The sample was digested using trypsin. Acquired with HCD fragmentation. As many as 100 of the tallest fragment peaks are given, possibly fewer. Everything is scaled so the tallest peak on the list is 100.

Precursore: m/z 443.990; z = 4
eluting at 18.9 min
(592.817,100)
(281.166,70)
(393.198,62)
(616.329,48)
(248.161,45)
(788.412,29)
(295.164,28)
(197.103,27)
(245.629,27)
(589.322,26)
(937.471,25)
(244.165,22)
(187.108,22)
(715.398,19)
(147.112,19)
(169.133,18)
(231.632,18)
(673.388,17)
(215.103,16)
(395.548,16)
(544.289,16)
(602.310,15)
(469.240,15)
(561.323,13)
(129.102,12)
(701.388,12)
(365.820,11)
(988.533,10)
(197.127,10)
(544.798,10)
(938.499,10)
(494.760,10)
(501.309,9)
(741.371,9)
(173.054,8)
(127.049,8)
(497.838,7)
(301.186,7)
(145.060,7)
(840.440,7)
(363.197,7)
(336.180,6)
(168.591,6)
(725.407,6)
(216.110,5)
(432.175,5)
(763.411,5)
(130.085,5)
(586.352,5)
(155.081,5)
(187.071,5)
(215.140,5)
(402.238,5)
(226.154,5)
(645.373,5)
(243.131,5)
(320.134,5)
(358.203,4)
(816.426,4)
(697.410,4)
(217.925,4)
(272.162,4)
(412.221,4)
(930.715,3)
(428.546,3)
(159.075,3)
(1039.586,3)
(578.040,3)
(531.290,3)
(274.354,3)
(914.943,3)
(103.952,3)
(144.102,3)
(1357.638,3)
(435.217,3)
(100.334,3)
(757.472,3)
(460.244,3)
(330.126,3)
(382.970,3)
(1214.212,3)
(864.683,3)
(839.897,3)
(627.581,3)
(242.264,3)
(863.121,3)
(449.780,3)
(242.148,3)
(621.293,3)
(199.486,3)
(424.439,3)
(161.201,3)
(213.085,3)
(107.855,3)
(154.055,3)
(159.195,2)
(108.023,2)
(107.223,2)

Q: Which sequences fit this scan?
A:
1. [Acetyl]-RHGPVPVEARTAPDTK (0.99)

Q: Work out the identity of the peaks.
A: y11++ 592.817; b3+ 393.198; y2+ 248.161; y7+ 788.412; b5++ 295.164; b3++ 197.103; b4++ 245.629; b5+ 589.322; y1+ 147.112; internal PV-CO 169.133; y11+++ 395.548; y10++ 544.289; a5+ 561.323; y1-H2O+ 129.102; internal PV 197.127; y9++ 494.760; y10+++ 363.197; b2+ 336.180; b2++ 168.591; b14++ 763.411; y1-NH3+ 130.085; internal GP 155.081; y4+ 460.244; internal PD 213.085

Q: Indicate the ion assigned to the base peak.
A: m/z 592.817 corresponds to y11++, i.e. the last 11 residues (PVEARTAPDTK), charge 2+.

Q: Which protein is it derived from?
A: Tenascin-X (TNXB, P22105), residues 3338 to 3353.

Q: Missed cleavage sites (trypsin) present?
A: 2; cleavage was missed after R1 and R10.